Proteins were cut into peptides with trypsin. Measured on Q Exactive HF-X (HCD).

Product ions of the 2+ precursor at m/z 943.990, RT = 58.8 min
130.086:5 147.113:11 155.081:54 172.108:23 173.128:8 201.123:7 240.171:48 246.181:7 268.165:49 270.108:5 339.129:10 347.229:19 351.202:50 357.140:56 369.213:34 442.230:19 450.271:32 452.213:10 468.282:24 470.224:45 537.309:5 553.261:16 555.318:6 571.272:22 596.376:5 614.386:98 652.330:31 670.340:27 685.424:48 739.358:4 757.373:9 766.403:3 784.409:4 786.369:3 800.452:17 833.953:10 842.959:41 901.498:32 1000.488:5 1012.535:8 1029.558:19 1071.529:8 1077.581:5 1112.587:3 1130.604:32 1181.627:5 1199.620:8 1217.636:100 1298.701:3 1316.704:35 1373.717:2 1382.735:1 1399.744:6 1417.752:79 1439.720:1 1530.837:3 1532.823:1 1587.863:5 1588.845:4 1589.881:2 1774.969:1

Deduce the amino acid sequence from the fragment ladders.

For precursor m/z 943.990 and charge 2+: neutral mass 1885.965 Da.

Take water plus a proton (19.018) as the start and read the y series from the C-terminus:
y1 147.113: +128.095 = K
y2 246.181: +99.068 = V
y3 347.229: +101.048 = T
y? 614.386: +267.157 = a gap that this step does not resolve
y? 685.424: +71.038 = A
y? 800.452: +115.028 = D
y? 901.498: +101.046 = T
y? 1029.558: +128.060 = Q
y? 1130.604: +101.046 = T
y? 1217.636: +87.032 = S
y? 1316.704: +99.068 = V
y? 1417.752: +101.048 = T
y? 1530.837: +113.085 = L/I
y? 1587.863: +57.026 = G
MH+ exceeds the last y ion by 299.11, corresponding to a gap that this step does not resolve

b ladder as read from the N-terminus, with a proton (1.007) as the base:
b? 357.140: +356.133 = a gap that this step does not resolve
b? 470.224: +113.084 = L/I
b? 571.272: +101.048 = T
b? 670.340: +99.068 = V
b? 757.373: +87.033 = S

Partial sequence: [299.11 Da]GLTVSTQTDA[267.157 Da]TVK. Mass does not tell L from I, so L stands for either.

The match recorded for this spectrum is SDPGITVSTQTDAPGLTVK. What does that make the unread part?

299.11 = SDP (calculated 299.112)
267.157 = PGL (calculated 267.158)
Whole peptide: calculated 1885.963 Da, measured 1885.965.

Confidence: 99%
Fragment annotation: y1-NH3+ at 130.086, y1+ at 147.113, internal-PG at 155.081, internal-TV-CO at 173.128, internal-TV at 201.123, y2+ at 246.181, internal-PGI at 268.165, internal-DPG at 270.108, b4-H2O+ at 339.129, y3+ at 347.229, b4+ at 357.140, internal-PGIT at 369.213, a5+ at 442.230, b5-H2O+ at 452.213, internal-PGITV at 468.282, b5+ at 470.224, b6-H2O+ at 553.261, b6+ at 571.272, y6-H2O+ at 596.376, y6+ at 614.386, b7-H2O+ at 652.330, b7+ at 670.340, y7+ at 685.424, b8-H2O+ at 739.358, b8+ at 757.373, y8+ at 800.452, y17-H2O++ at 833.953, y17++ at 842.959, y9+ at 901.498, y10-NH3+ at 1012.535, y10+ at 1029.558, y11-H2O+ at 1112.587, y11+ at 1130.604, y12-H2O+ at 1199.620, y12+ at 1217.636, y13-H2O+ at 1298.701, y13+ at 1316.704, y14-H2O+ at 1399.744, y14+ at 1417.752, y15+ at 1530.837, y16+ at 1587.863